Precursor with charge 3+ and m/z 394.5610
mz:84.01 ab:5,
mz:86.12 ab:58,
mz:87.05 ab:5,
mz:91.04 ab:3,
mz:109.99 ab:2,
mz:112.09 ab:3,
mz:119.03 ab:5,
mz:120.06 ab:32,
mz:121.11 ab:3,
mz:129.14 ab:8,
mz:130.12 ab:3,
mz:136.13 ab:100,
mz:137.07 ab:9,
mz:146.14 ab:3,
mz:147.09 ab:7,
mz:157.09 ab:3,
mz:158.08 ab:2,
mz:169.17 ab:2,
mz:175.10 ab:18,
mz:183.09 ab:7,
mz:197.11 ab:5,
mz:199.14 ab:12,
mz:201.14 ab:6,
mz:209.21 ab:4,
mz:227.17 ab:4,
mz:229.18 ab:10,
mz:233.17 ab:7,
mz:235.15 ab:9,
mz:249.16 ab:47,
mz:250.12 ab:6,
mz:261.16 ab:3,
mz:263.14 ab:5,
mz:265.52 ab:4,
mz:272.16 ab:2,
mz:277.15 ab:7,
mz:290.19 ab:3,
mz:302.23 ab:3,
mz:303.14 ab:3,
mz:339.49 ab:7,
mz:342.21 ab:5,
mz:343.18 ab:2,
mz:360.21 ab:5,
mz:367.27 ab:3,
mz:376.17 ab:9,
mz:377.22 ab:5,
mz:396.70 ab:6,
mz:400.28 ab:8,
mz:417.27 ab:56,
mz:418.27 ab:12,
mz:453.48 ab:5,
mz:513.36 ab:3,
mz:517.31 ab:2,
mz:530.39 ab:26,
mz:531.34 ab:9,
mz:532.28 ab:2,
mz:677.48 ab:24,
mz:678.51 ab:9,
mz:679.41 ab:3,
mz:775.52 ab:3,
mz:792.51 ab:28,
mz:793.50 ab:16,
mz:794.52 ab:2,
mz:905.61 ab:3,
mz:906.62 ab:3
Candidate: YLLDFIGGKR
Confidence: firm, 99%
Modifications: none; Molecular formula: C56H88N14O14; Matched intensity: 72%; Backbone bonds with an ion: 7 of 9; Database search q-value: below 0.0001; Protein: EF-hand domain-containing protein (TGME49_230350, A0A125YWX8); Residues: 1205-1214; Organism: Toxoplasma gondii; Neutral mass: 1180.661 Da; Residues the ladder does not order: Y1-L2, G8-K9
Peak annotations: 136.13 imm(Y), 86.12 imm(L/I), 417.27 y4, 249.16 a2, 120.06 imm(F), 792.51 y7, 530.39 y5, 677.48 y6, 175.10 y1, 793.50 y7 iso1, 418.27 y4 iso1, 678.51 y6 iso1, 531.34 y5 iso1, 400.28 y4-NH3, 277.15 b2, 396.70 y7(2+), 342.21 y3-H2O, 360.21 y3, 453.48 y8(2+), 209.21 y4(2+), 905.61 y8, 513.36 y5-NH3, 157.09 y1-H2O

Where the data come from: Organism: Toxoplasma gondii. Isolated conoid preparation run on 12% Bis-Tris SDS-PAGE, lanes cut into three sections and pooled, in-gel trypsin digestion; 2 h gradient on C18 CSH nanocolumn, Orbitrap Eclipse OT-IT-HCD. Digestion of the proteins employed trypsin. Measurements were performed with Orbitrap Eclipse as the instrument. Fragment masses are of low resolution, good to about 0.5 m/z.